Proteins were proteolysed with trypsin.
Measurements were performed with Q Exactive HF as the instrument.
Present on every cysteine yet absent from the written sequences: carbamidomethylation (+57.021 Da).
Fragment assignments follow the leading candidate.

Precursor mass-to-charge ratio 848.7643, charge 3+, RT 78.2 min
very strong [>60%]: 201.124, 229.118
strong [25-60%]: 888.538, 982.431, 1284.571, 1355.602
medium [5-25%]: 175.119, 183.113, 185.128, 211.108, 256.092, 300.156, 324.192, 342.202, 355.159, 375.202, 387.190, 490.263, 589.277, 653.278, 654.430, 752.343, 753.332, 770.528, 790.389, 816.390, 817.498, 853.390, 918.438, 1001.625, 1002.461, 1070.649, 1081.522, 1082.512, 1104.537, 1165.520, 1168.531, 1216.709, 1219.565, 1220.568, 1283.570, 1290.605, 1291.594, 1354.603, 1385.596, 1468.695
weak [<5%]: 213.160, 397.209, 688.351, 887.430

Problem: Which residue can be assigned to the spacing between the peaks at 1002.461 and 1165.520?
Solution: Measured gap 163.059 versus residue mass 163.063: a match to tyrosine (Y).

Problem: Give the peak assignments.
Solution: 490.263 is y5, 816.390 is y7, 887.430 is y8, 1002.461 is y9, 1165.520 is y10, 1385.596 is y12, 1081.522 is y20²⁺, 654.430 is b6, 817.498 is b7, 888.538 is b8, 1001.625 is b9, 1216.709 is b12, 1070.649 is b10-H2O

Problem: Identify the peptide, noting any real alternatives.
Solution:
- RIILGTYALSAGYYDAYYGSAQK (secure, 99%)
Probable co-eluting peptide: EVIADSVETVM[+15.9949]MAER/2 at m/z 848.40, with 175.119 is y1, 229.118 is b2, 342.202 is b3, 375.202 is y3, 653.278 is y5, 752.343 is y6, 853.390 is y7, 982.431 is y8, 1283.570 is y11, 1354.603 is y12